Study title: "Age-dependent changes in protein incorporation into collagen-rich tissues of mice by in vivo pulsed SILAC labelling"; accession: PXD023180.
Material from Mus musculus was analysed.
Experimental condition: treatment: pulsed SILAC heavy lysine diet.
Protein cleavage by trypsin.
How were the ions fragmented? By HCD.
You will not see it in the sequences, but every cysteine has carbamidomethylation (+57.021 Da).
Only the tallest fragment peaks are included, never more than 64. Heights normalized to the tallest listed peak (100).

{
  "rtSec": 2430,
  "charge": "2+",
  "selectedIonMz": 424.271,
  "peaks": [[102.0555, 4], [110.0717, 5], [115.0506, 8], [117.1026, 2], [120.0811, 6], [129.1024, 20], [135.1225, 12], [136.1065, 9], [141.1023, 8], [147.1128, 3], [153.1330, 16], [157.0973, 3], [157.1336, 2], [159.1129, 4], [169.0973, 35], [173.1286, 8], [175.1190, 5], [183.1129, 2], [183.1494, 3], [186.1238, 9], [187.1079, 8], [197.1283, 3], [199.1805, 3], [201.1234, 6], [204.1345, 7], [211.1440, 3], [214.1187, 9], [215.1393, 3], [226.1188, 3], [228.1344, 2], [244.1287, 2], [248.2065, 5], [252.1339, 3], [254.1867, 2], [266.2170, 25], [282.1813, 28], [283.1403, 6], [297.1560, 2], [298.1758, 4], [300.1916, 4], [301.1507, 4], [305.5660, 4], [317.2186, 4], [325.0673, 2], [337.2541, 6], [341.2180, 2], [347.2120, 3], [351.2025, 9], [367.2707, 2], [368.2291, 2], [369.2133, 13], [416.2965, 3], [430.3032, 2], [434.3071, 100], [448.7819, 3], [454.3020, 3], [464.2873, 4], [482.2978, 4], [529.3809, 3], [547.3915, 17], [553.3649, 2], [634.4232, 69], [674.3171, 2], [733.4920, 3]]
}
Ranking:
1) GGVSLPALK(+6) (prob. 99%)
Monoisotopic mass: 846.5270 Da | Share of listed intensity explained: 81% | Cleavages seen: 7 of 8 | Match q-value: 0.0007
Ions assigned:
* 115.0506 = b2
* 129.1024 = internal GV-CO
* 135.1225 = y1-H2O
* 136.1065 = y1-NH3
* 141.1023 = internal PA-CO
* 153.1330 = y1
* 157.0973 = internal GV
* 159.1129 = internal VS-CO
* 169.0973 = internal PA
* 173.1286 = internal SL-CO
* 183.1129 = internal SL-H2O
* 183.1494 = internal LP-CO
* 186.1238 = a3
* 187.1079 = internal VS
* 201.1234 = internal SL
* 211.1440 = internal LP
* 214.1187 = b3
* 226.1188 = internal GVS-H2O
* 244.1287 = internal GVS
* 248.2065 = y2-H2O
* 266.2170 = y2
* 282.1813 = internal LPA
* 283.1403 = b4-H2O
* 298.1758 = internal SLP
* 300.1916 = internal VSL
* 301.1507 = b4
* 337.2541 = y3
* 369.2133 = internal SLPA
* 416.2965 = y4-H2O
* 434.3071 = y4
* 547.3915 = y5
* 634.4232 = y6
* 733.4920 = y7